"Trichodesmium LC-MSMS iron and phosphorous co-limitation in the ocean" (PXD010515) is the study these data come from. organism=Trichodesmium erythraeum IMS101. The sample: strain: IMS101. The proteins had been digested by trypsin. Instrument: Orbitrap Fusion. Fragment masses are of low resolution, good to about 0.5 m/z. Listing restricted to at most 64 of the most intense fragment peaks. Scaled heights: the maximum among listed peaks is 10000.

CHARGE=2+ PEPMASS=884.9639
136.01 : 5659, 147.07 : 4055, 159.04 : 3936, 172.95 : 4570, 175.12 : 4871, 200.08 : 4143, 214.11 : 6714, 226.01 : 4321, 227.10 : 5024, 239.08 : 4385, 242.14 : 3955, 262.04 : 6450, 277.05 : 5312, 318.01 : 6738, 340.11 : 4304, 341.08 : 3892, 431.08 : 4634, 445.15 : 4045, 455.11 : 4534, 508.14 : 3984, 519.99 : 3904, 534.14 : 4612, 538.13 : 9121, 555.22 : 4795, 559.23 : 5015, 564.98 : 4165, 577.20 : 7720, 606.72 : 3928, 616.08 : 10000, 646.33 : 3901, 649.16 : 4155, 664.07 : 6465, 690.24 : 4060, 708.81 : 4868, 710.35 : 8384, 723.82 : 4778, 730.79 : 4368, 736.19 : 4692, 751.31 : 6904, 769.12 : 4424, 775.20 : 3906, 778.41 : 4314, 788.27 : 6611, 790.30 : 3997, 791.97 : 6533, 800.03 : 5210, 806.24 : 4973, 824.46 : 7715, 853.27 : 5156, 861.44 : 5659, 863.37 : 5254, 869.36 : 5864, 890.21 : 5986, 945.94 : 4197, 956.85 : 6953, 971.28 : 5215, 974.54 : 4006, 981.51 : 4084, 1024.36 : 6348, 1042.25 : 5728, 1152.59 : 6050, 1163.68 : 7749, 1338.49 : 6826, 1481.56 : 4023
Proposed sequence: (ac)-M(ox)QISVKPEIFYLDK (99%)
Source protein: FeS assembly protein SufD (Tery_4357, Q10WM5)
Position in protein: 1-14
Fragment assignments:
y1 +K	147.07
y2 +D	262.04
y4 +YL	538.13
y8	1024.36
y9 +K	1152.59
y11 +SV	1338.49
y13²⁺ +QI	790.30
b2 +(ac)-M(ox)Q	318.01
b3 +I	431.08
b8	971.28
Imm-Y	136.01